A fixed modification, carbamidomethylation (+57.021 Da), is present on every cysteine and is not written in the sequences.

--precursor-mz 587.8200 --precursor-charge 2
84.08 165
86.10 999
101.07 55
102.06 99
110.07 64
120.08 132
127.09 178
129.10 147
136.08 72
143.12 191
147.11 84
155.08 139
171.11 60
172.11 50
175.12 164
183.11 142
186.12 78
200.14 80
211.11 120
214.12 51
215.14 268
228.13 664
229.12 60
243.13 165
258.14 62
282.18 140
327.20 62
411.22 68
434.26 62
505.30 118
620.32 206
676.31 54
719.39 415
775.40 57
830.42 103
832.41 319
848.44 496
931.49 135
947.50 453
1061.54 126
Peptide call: LNVEVDASSIK (0.99)
Elemental formula: C50H87N13O19 | Theoretical neutral mass: 1173.6241 Da | Mass error: +1.1 ppm | Cleavages seen: 8 of 10 | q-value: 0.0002 | Source protein: UDP-N-acetylglucosamine 1-carboxyvinyltransferase (murA, Q9HVW7) | Protein positions: 70-80 | Measured neutral mass: 1173.625 Da | Stretches of unproven order: S8-I10
Fragment assignments: 147.11 y1, 434.26 y4, 505.30 y5, 620.32 y6, 719.39 y7, 848.44 y8, 947.50 y9, 1061.54 y10, 228.13 b2, 327.20 b3, 129.10 y1-H2O, 830.42 y8-H2O, 211.11 b2-NH3, 200.14 a2, 186.12 NV-CO internal, 214.12 NV internal, 229.12 VE internal, 84.08 immonium K-NH3, 86.10 immonium L/I, 102.06 immonium E

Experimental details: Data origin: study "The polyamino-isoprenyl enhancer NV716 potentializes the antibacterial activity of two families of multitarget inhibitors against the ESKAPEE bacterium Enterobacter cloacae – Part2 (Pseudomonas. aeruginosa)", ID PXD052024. The sample comes from Pseudomonas aeruginosa BWHPSA046. Experimental condition: strain: PAO1; material: total cell lysate; extract: streptavidin enrichment of desthiobiotin-clicked proteins. Proteolysis: trypsin. Analysis was carried out on Q Exactive Plus. Charge deconvolution was applied to those fragments whose charge was readable.